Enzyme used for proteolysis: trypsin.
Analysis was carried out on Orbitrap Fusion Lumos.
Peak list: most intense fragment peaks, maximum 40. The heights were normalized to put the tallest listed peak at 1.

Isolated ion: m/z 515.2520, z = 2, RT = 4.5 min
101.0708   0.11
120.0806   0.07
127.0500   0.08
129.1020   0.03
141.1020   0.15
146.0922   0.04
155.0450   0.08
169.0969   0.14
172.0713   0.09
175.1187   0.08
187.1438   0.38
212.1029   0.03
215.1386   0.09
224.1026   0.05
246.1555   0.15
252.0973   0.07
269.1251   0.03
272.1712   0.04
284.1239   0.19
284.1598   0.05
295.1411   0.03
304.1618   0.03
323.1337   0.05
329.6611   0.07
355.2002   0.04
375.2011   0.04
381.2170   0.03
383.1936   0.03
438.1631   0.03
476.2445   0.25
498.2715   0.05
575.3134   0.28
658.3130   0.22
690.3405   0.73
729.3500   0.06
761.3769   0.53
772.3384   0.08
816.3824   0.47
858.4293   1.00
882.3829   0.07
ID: GNPADVTEAR (confidence 99%)
Modifications: none
Calculated mass: 1028.4887 Da
Mass error: +0.7 ppm
Share of listed intensity explained: 65%
Bonds covered: 8 of 9
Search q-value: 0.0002
Observed mass: 1028.489 Da
Order not fixed by the main ion series: G1-N2
Ion assignments: y8 at 858.4293; y6 at 690.3405; y7 at 761.3769; y5 at 575.3134; y4 at 476.2445; internal-PAD at 284.1239; internal-PA-CO at 141.1020; y2 at 246.1555; internal-PA at 169.0969; b2 at 172.0713; b2-NH3 at 155.0450; y1 at 175.1187; b3-NH3 at 252.0973; b4-NH3 at 323.1337; y3 at 375.2011; b5-NH3 at 438.1631; internal-PADV at 383.1936; b3 at 269.1251; internal-NP at 212.1029